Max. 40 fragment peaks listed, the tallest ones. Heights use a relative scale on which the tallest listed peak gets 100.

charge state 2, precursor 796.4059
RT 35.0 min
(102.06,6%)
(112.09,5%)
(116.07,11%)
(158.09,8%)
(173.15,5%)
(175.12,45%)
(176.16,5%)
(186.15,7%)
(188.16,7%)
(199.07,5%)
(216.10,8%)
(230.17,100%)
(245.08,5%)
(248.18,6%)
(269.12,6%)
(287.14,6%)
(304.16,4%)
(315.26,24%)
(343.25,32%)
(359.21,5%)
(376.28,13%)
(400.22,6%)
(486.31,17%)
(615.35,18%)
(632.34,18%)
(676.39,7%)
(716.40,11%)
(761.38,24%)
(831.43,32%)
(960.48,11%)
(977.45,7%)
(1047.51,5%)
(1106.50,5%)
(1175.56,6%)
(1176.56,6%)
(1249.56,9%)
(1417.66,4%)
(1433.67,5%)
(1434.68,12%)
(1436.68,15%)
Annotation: y1 175.12 | y2 304.16 | y5 632.34 | y6 761.38 | y8 977.45 | y9 1106.50 | y10 1249.56 | b1 343.25 | b2 486.31 | b3 615.35 | b4 716.40 | b5 831.43 | b6 960.48 | b7 1047.51 | b8 1175.56 | y1-NH3 158.09 | y2-NH3 287.14 | y3-NH3 400.22 | a1 315.26 | int SQ 216.10 | int DE 245.08 | immonium E 102.06 | immonium R-NH3 112.09 | tag ion 230.17 | b8 M+1 1176.56
First choice: [+229.1629]-LE[+14.0157]ETDESQLER (confidence 0.90)
Mods: a TMT 6/10/11-plex tag on the N-terminus and methylation on E2 | Theoretical neutral mass: 1590.7940 Da | Matched intensity: 79% | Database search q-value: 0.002 | Protein: Titin (Ttn, A2ASS6) | Protein positions: 1449-1459 | Taxon: Mus musculus | Neutral mass: 1590.797 Da | Order not fixed by the main ion series: none

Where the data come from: Sampled organism(s): Mus musculus. Sample details: strain: C57BL/6 background; material: tibialis anterior muscle; health: mixed: healthy and Duchenne muscular dystrophy models; time: 80 weeks of age; multiplexed genotypes: wild type, mdx, mdx52 (3 mice each); fraction: IEF fraction 15. enzyme=trypsin. Spectra from Q Exactive, fragmentation method HCD.